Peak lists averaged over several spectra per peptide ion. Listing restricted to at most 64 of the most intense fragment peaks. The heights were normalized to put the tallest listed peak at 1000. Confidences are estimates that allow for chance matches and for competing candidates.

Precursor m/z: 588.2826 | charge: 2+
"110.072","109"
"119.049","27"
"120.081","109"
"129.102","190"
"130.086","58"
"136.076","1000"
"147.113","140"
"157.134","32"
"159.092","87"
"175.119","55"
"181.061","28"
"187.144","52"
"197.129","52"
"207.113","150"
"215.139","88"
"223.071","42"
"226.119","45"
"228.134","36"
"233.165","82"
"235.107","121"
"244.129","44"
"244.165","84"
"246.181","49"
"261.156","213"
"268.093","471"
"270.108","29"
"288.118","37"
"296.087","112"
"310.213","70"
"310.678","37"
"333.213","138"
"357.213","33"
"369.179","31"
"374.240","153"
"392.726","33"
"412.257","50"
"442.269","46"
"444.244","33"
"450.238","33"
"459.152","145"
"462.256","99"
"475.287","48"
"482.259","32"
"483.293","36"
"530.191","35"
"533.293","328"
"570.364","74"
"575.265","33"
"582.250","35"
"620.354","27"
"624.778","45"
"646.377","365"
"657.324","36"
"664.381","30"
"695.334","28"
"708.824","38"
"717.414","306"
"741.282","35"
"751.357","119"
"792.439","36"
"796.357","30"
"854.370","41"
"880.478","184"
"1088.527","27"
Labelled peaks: 147.113 [y1]; 246.181 [y2]; 333.213 [y3]; 462.256 [y4]; 533.293 [y5]; 646.377 [y6]; 717.414 [y7]; 880.478 [y8]; 1088.527 [y9]; 296.087 [b2]; 459.152 [b3]; 530.191 [b4]; 129.102 [y1-H2O]; 130.086 [y1-NH3]; 444.244 [y4-H2O]; 268.093 [a2]; 207.113 [internal YA-CO]; 235.107 [internal YA]; 270.108 [internal AES-H2O]; 288.118 [internal AES]; 136.076 [Imm-Y]
Shortlist:
1. SY(no2)YALAESVK | 99%
Modifications: nitration on Y2 | Theoretical neutral mass: 1174.5506 Da | Intensity explained: 63% | Bonds covered: 9 of 9 | From protein: Tryptophanase (tnaA, P0A853) | Order not shown by the fragments: none

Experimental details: Material from Escherichia coli was analysed. Spectra were acquired by HCD fragmentation.